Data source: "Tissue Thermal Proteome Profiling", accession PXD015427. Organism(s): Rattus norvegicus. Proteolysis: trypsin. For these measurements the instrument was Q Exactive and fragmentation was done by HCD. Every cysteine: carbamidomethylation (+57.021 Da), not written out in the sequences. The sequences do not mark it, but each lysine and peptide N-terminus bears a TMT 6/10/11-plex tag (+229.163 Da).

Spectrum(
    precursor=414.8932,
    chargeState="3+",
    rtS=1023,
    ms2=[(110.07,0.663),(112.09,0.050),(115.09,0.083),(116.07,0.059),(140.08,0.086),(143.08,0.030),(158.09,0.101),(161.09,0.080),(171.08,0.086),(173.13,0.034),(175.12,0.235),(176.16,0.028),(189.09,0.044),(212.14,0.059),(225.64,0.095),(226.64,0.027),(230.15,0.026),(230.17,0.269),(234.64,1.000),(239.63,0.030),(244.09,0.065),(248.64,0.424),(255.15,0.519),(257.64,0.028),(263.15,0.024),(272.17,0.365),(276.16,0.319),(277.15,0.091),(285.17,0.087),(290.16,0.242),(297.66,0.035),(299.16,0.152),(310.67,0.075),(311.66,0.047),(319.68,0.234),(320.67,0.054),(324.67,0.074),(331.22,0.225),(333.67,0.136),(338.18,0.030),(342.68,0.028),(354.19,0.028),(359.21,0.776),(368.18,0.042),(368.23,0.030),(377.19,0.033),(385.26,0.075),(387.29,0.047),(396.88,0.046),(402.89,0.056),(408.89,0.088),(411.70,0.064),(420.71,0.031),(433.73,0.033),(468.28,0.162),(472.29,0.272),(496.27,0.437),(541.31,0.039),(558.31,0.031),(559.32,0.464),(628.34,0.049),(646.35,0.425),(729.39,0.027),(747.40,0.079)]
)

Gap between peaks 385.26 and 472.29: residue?
The peaks are 87.03 apart, matching serine (S) with residue mass 87.03.

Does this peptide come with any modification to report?
Negative.

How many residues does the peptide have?
The peptide has 9 residues.

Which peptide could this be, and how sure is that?
EHTSSSLPR (very high)

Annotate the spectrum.
110.07: immonium H
112.09: immonium R-NH3
158.09: y1-NH3
161.09: internal TS-CO
171.08: internal TS-H2O
175.12: y1
189.09: internal TS
230.17: intact tag
239.63: b2-H2O++
248.64: b2++
255.15: y2-NH3
272.17: y2
290.16: b3-H2O++
299.16: b3++
331.22: a1
333.67: b4-H2O++
342.68: b4++
359.21: b1
368.23: y3-NH3
377.19: b5-H2O++
385.26: y3
408.89: p-H2O+++
420.71: b6-H2O++
433.73: y8-H2O++
468.28: a2
472.29: y4
496.27: b2
541.31: y5-H2O
559.32: y5
628.34: y6-H2O
646.35: y6
729.39: y7-H2O
747.40: y7

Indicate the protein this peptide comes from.
Similar to TatD DNase domain containing 2 (Tatdn2, A6IBT8), residues 488 to 496.

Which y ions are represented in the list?
y1, y2, y3, y4, y5, y6 and y7.

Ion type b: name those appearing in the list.
b1, b2, b3 and b4.

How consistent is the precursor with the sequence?
Since the calculated m/z is 414.8928, the error works out to +0.9 ppm.